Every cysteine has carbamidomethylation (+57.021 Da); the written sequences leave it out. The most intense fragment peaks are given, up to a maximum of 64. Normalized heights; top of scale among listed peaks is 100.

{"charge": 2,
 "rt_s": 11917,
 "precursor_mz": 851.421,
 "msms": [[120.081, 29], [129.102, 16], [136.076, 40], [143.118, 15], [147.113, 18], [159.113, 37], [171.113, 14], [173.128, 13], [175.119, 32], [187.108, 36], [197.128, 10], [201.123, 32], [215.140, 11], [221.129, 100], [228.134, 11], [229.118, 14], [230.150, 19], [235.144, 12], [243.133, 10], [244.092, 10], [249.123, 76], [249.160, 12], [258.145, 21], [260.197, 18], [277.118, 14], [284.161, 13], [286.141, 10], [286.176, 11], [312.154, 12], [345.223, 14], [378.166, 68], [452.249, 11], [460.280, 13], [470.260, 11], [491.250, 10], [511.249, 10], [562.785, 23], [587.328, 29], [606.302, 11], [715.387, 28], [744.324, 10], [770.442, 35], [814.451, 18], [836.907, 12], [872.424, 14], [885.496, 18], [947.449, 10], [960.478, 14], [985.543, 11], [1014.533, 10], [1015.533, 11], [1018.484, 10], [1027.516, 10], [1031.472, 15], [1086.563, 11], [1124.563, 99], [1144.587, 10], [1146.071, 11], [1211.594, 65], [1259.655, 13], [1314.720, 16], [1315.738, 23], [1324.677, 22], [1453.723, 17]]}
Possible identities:
#1 TFELSPSW(diox)YVEALK | 85%
Modified residues: dioxidation on W8 | Elemental formula: C80H116N16O25 | Bonds covered: 8 of 13 | Precursor neutral mass: 1700.827 Da
Assigned peaks:
ion	m/z
F immonium	120.081
y1-H2O	129.102
Y immonium	136.076
y1	147.113
int(LS-CO)	173.128
int(LS)	201.123
int(EL-CO)	215.140
a2	221.129
int(VE)	229.118
int(EL)	243.133
b2	249.123
y2	260.197
int(FE)	277.118
b3	378.166
y4	460.280
b4	491.250
y9++	562.785
y10++	606.302
y8	1027.516
y9	1124.563
y10	1211.594
y11	1324.677
y12	1453.723

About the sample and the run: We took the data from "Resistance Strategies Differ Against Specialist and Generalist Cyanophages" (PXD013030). Recorded for this sample: organism: Synechococcus; treatment: cyanophage infection. The peptides come from proteins digested with trypsin. Recorded with HCD fragmentation (instrument: Q Exactive).